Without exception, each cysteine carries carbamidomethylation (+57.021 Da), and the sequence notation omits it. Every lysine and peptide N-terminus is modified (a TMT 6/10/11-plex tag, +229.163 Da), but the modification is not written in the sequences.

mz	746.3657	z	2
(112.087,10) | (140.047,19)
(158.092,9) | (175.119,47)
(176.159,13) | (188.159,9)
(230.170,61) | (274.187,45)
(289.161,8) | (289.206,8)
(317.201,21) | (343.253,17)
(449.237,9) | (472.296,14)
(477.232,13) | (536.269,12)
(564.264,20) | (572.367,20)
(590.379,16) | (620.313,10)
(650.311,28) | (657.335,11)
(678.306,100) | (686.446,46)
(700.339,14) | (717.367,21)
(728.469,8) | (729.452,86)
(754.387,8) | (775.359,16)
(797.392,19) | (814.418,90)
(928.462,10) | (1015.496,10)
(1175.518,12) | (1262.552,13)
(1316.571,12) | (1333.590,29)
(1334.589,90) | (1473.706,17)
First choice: SCSNPPPSFGGR [high]
Calculated mass: 1490.7139 Da
Precursor error: +2.0 ppm
Bonds covered: 8 of 11
Source protein: Uncharacterized protein (NEMVEDRAFT_v1g129869, A7SSE7)
Residues: 81-92
Neutral mass: 1490.717 Da
Interpreted peaks:
mz,ion
175.119,y1
289.161,y3
620.313,y6
717.367,y7
814.418,y8
928.462,y9
1015.496,y10
1175.518,y11
317.201,b1
477.232,b2
564.264,b3
678.306,b4
775.359,b5
158.092,y1-17
700.339,y7-17
797.392,y8-17
289.206,a1
449.237,a2
536.269,a3
650.311,a4
112.087,imm R-17
230.170,tag ion

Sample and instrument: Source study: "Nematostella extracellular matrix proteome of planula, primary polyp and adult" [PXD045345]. Species of origin: Nematostella vectensis. Conditions of this sample: material: decellularized mesoglea (extracellular matrix). The digestion used trypsin. MS instrument: Q Exactive.